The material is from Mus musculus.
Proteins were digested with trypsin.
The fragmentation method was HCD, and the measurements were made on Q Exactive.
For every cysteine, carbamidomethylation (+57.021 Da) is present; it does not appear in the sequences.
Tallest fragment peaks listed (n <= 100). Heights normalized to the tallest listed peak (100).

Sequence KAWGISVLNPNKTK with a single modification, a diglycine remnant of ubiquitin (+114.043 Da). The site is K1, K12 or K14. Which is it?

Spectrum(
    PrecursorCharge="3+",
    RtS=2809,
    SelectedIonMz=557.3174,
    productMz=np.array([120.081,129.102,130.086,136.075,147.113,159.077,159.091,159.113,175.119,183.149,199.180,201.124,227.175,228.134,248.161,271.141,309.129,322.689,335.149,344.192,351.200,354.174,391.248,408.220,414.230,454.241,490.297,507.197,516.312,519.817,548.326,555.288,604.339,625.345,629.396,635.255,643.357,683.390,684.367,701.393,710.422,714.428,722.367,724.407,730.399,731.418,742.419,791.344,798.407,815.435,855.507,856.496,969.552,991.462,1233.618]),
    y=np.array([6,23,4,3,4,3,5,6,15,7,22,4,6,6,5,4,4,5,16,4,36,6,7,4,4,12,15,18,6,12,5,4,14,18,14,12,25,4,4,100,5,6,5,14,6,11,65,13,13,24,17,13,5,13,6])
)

The site is K12: KAWGISVLNPNK[+114.0429]TK. Localization to K12 is in line with y(1)+ at 147.113 and y(2)+ at 248.161; localization to K14 is not. K12, not K1, is consistent with b(6)+ at 643.357, b(7)+ at 742.419 and y(6)+ at 815.435.

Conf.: 99%
Peak annotations: 129.102: y(1)-H2O+; 130.086: y(1)-NH3+; 147.113: y(1)+; 159.091: W immonium; 201.124: internal IS; 228.134: internal LN; 248.161: y(2)+; 344.192: internal K[+114.0429]T; 351.200: y(5)++; 408.220: y(6)++; 454.241: internal PNK[+114.0429]; 490.297: y(3)+; 555.288: internal PNK[+114.0429]T; 604.339: y(4)+; 625.345: b(6)-H2O+; 643.357: b(6)+; 684.367: y(5)-NH3+; 701.393: y(5)+; 714.428: a(7)+; 724.407: b(7)-H2O+; 742.419: b(7)+; 798.407: y(6)-NH3+; 815.435: y(6)+; 855.507: b(8)+; 969.552: b(9)+